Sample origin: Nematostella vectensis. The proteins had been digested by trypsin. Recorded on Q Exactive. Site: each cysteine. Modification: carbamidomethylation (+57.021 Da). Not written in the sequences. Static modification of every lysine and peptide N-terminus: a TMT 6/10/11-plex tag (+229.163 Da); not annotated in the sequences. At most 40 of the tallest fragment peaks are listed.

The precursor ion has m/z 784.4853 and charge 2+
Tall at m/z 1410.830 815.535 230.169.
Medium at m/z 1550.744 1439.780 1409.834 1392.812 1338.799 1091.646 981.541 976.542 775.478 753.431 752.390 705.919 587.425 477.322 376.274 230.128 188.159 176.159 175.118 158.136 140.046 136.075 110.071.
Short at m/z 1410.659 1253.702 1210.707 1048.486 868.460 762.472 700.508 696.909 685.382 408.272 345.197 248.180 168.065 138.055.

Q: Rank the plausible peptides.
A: KLDFETK
Est. probability: 99%
Could also be: nothing close

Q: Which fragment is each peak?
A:
intact tag: 230.169
b3: 815.535
y4: 753.431
y1: 376.274
b1: 587.425
y2: 477.322
b5: 1091.646
y6: 981.541
p-H2O++: 775.478
y5: 868.460
b2: 700.508

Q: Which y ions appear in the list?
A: y1, y2, y4, y5 and y6.

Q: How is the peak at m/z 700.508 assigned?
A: m/z 700.508: b2, the first 2 residues (KL), charge 1+.

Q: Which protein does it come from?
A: Cadherin 1 (A0A4Y6A8A5), residues 1067 to 1073 (shared; other genes: 1).